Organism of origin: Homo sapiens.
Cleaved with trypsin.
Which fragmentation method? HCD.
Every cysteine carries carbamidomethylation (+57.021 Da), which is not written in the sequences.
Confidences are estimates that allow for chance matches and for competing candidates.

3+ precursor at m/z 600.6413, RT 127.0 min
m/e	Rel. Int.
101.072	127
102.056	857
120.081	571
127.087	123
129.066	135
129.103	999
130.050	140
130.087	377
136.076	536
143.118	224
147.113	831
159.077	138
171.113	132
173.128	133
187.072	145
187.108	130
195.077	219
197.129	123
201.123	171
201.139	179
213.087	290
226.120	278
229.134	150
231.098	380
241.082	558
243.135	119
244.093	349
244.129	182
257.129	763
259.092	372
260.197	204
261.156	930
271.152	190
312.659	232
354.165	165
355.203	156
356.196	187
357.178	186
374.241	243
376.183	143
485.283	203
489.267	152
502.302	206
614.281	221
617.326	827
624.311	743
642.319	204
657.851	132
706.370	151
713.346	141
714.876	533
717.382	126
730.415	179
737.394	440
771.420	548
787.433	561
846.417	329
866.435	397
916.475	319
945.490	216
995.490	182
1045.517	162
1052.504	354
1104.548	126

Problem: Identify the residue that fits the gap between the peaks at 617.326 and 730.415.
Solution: A residue mass of 113.084, that of leucine or isoleucine (L/I), matches the observed gap of 113.089.

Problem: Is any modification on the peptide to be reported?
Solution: The answer is yes: deamidation on Q2.

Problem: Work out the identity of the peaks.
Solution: 101.072 -> immonium Q, 102.056 -> a1, 129.103 -> y1-H2O, 130.087 -> y1-NH3, 143.118 -> internal GL-CO, 147.113 -> y1, 159.077 -> internal EG-CO, 171.113 -> internal GL, 187.072 -> internal EG, 231.098 -> a2, 241.082 -> b2-H2O, 243.135 -> internal Q[+0.9840]L, 244.093 -> internal DQ, 244.129 -> y2-NH3, 259.092 -> b2, 261.156 -> y2, 271.152 -> internal NR, 312.659 -> b5-H2O 2+, 354.165 -> b3-H2O, 356.196 -> internal QIN, 357.178 -> internal Q[+0.9840]LN, 374.241 -> y3, 502.302 -> y4, 617.326 -> y5, 624.311 -> b5-H2O, 642.319 -> b5, 657.851 -> y11 2+, 706.370 -> y12-NH3 2+, 714.876 -> y12 2+, 730.415 -> y6, 737.394 -> b6-H2O, 771.420 -> y13 2+, 787.433 -> y7, 866.435 -> b7-H2O, 916.475 -> y8, 995.490 -> b8-H2O, 1045.517 -> y9, 1052.504 -> b9-H2O

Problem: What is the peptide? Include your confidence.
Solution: EQ[+0.9840]LNRIEEGLDQINK (0.90)

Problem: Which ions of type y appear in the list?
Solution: y1, y2, y3, y4, y5, y6, y7, y8, y9, y11, y12 and y13.

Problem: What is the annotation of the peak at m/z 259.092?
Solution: The signal at m/z 259.092 corresponds to b2, namely the first 2 residues (EQ), charge 1+.